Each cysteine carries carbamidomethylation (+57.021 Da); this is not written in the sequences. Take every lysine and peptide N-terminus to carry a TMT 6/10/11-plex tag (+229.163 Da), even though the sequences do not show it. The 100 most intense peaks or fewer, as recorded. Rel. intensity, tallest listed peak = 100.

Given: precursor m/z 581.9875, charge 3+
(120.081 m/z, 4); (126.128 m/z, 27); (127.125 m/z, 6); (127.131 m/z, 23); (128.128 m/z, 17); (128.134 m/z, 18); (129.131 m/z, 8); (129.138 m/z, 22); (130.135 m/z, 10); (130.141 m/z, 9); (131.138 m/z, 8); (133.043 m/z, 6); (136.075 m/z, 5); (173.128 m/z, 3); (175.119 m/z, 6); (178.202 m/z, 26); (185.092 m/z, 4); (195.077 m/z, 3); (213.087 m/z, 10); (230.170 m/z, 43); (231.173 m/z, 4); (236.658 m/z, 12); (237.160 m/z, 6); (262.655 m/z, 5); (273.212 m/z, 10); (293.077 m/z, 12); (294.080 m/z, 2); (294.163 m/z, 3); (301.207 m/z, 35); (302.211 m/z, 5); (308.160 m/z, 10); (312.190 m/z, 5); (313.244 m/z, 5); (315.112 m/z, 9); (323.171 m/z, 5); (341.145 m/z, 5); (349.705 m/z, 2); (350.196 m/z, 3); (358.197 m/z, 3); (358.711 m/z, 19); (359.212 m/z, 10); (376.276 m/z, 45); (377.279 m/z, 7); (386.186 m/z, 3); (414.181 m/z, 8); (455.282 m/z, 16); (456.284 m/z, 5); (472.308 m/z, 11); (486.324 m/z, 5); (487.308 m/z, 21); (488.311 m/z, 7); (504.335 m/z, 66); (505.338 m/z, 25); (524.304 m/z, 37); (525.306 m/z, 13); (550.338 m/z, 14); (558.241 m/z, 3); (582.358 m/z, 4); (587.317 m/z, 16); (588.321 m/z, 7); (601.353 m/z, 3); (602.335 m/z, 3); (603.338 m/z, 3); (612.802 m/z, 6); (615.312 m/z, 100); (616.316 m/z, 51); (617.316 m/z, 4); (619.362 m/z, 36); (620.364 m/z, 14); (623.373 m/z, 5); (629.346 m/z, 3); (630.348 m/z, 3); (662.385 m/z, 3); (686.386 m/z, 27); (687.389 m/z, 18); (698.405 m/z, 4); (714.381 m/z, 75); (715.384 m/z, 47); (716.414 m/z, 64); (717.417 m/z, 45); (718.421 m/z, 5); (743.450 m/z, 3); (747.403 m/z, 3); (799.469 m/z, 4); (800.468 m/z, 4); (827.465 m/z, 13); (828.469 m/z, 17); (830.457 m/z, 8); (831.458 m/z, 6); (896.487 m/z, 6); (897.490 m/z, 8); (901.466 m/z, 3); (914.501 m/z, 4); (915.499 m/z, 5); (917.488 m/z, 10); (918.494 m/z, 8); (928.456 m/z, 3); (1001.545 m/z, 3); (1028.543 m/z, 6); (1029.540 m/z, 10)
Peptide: APGCVLSNPDQK
Confidence in the match: almost certain
Modified residues: only the fixed ones | Molecular formula: C69[13C]8H128N18[15N]2O23S | Theoretical neutral mass: 1742.9391 Da | Precursor mass error: +0.9 ppm | Explained intensity: 80% | Backbone bonds with an ion: 10 of 11 | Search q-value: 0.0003 | Observed mass: 1742.941 Da | Residues the ladder does not order: P2-G3
Ion assignments:
126.128,reporter ion
127.125,reporter ion
127.131,reporter ion
128.128,reporter ion
128.134,reporter ion
129.131,reporter ion
129.138,reporter ion
130.135,reporter ion
130.141,reporter ion
131.138,reporter ion
133.043,Imm-C(cam)
185.092,internal PD-CO
213.087,internal PD
230.170,tag ion
231.173,tag ion iso1
273.212,a1
301.207,b1
302.211,b1 iso1
315.112,internal PGC
341.145,internal PDQ
349.705,y4-H2O++
350.196,y4-NH3++
358.711,y4++
359.212,y4++ iso1
376.276,y1
377.279,y1 iso1
414.181,internal PGCV
455.282,b3
456.284,b3 iso1
486.324,y2-H2O
487.308,y2-NH3
488.311,y2-NH3 iso1
504.335,y2
505.338,y2 iso1
587.317,a4
588.321,a4 iso1
601.353,y3-H2O
602.335,y3-NH3
615.312,b4
616.316,b4 iso1
617.316,b4 iso2
619.362,y3
620.364,y3 iso1
686.386,a5
687.389,a5 iso1
698.405,y4-H2O
714.381,b5
715.384,b5 iso1
716.414,y4
717.417,y4 iso1
718.421,y4 iso2
799.469,a6
800.468,a6 iso1
827.465,b6
830.457,y5
831.458,y5 iso1
896.487,b7-H2O
914.501,b7
917.488,y6
918.494,y6 iso1
1028.543,b8

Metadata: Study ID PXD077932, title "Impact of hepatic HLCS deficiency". Taxon: Mus musculus. Sample details: run type: fraction series; material: liver; genotype: Hlcs floxed; time: 24 h fasted; tmt mix: eGFP-injected control and iCre-injected Hlcs liver knockout; fraction: 3. Peptides were produced with trypsin as the protease. Instrument: Orbitrap Fusion Lumos; fragmentation: HCD.